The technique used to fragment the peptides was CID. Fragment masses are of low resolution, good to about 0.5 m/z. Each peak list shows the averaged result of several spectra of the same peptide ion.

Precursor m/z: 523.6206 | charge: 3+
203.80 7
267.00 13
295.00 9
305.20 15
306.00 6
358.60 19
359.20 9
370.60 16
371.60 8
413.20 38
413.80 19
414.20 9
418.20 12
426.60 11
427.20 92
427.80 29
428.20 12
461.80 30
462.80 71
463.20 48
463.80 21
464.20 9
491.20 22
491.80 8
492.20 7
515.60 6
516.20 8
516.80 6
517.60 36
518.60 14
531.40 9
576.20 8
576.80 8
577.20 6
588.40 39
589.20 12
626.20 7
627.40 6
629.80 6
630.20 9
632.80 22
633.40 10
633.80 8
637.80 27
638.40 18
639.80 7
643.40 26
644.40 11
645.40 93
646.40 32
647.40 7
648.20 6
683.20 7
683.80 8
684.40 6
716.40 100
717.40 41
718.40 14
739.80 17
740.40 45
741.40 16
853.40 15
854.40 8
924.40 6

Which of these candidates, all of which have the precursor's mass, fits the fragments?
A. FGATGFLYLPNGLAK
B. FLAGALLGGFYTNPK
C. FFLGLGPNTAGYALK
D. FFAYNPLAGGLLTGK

D

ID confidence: confident, 99%
Fragment ions:
305.20  y3
418.20  y4
531.40  y5
588.40  y6
645.40  y7
716.40  y8
358.60  y8^2
637.80  y13^2
643.40  b5
740.40  b6
853.40  b7
427.20  b7^2
924.40  b8
462.80  b8^2
491.20  b9^2
632.80  b12^2
626.20  b5-17
517.60  parent-18^3
644.40  b5 13C
646.40  y7 13C
717.40  y8 13C
741.40  b6 13C
854.40  b7 13C